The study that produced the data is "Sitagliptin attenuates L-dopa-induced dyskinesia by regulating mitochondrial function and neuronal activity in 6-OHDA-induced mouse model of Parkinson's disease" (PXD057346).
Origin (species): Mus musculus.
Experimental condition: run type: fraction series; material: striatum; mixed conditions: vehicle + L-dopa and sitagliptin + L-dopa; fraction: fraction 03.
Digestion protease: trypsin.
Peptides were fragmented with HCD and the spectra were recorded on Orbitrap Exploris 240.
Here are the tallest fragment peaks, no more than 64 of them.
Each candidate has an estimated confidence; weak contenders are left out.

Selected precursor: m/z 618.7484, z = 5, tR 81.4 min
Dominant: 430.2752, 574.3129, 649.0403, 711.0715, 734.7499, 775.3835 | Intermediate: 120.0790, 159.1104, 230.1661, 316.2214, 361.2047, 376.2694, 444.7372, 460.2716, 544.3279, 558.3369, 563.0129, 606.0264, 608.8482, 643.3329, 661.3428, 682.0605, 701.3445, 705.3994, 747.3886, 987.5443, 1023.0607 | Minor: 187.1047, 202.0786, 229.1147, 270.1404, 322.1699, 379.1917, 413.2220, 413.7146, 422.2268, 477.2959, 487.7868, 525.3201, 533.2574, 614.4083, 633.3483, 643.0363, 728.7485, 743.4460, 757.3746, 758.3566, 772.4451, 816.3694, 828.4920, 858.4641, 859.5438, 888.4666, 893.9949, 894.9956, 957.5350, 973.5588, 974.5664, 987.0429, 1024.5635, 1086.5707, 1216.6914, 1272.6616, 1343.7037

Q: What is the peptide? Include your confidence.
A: (tmt)-MVNSNLASVEELK(tmt)EIDVEVRK(tmt), 99%

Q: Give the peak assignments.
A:
775.3835 b5
711.0715 y14 3+
430.2752 y5 2+
574.3129 b3
734.7499 y15 3+
649.0403 y12 3+
661.3428 b4
460.2716 b2
230.1661 intact tag
316.2214 y3 2+
361.2047 b1
606.0264 y11 3+
643.3329 b4-H2O
682.0605 y13 3+
563.0129 y10 3+
159.1104 int. SV-CO
376.2694 y1
747.3886 a5
544.3279 y7 2+
608.8482 y8 2+
957.5350 y6-NH3
888.4666 b6
772.4451 y16 3+
202.0786 int. NS
859.5438 y5
757.3746 b5-H2O
614.4083 y3-NH3
487.7868 y6 2+
633.3483 a4
758.3566 b5-NH3
187.1047 int. SV
974.5664 y6
1216.6914 y8
229.1147 int. VE
525.3201 y9 3+
743.4460 y4-NH3

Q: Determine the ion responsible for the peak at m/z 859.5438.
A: The ion observed at m/z 859.5438 is y5. It represents the last 5 residues (VEVRK), charge 1+.